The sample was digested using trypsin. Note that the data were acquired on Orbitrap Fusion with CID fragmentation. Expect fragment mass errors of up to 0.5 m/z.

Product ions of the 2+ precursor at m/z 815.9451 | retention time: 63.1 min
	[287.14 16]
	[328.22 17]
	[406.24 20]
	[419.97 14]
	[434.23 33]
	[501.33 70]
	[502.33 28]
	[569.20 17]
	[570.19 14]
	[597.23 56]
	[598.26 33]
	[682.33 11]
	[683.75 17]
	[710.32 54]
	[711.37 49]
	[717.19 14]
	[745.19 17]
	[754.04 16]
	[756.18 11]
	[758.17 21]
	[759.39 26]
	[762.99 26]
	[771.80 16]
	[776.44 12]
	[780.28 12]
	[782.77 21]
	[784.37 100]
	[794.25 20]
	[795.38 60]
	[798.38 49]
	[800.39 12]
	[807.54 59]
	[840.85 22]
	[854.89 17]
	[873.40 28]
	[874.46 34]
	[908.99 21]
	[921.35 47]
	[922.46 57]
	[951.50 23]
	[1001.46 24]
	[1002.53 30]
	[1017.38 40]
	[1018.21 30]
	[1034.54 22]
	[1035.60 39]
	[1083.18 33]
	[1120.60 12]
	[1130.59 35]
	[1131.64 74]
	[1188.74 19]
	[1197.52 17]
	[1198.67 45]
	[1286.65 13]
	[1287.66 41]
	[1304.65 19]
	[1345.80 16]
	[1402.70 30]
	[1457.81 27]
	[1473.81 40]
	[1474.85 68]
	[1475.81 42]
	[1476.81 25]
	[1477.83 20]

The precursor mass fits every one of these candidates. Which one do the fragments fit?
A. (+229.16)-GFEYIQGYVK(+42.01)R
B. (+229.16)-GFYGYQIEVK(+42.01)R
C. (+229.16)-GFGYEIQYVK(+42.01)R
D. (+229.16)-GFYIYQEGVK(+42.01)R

D, namely (+229.16)-GFYIYQEGVK(+42.01)R.

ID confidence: 0.99
What each peak is: 501.33 y4, 758.17 y6, 921.35 y7, 1034.54 y8, 1197.52 y9, 287.14 b1, 434.23 b2, 597.23 b3, 710.32 b4, 873.40 b5, 1001.46 b6, 1130.59 b7, 1286.65 b9, 328.22 y2-NH3, 406.24 a2, 569.20 a3, 682.33 a4, 502.33 y4 13C